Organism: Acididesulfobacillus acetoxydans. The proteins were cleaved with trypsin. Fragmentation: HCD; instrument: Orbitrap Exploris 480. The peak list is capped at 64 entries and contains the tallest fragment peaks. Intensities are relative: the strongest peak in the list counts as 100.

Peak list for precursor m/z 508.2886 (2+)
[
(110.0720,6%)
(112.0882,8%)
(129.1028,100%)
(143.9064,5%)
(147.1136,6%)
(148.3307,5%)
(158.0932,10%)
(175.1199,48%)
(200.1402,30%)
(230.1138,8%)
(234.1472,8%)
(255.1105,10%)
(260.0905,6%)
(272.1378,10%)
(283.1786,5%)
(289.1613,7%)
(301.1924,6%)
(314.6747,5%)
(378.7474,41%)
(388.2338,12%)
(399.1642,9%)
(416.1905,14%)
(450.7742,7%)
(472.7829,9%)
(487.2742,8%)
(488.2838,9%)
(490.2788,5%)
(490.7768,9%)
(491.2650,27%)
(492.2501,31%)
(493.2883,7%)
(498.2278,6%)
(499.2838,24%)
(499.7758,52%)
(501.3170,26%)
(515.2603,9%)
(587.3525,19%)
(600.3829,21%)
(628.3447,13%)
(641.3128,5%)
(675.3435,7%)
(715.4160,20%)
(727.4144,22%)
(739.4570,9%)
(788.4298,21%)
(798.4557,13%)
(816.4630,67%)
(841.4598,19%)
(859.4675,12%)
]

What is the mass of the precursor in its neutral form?
1014.563 Da [(m/z − 1.00728) × 2].

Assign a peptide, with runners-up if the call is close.
SGDRVLVNR
Probability: 99%
Alternative assignments: none found

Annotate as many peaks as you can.
immonium R-NH3 at 112.0882, y1-NH3 at 158.0932, y1 at 175.1199, b3 at 260.0905, y2-NH3 at 272.1378, y2 at 289.1613, b6^2 at 314.6747, y6^2 at 378.7474, y3 at 388.2338, b4-NH3 at 399.1642, b4 at 416.1905, b5-NH3 at 498.2278, parent-H2O^2 at 499.2838, parent-NH3^2 at 499.7758, y4 at 501.3170, b5 at 515.2603, y5 at 600.3829, b6 at 628.3447, b7 at 727.4144, y6-NH3 at 739.4570, b8 at 841.4598

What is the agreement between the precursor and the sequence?
The error is +5.5 ppm, given a calculated m/z of 508.2858.

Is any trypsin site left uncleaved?
1 in total, after R4.

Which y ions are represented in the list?
y1, y2, y3, y4, y5 and y6.

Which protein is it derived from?
Signal peptidase I (DEACI_0884, A0A8S0Y010), residues 46 to 54.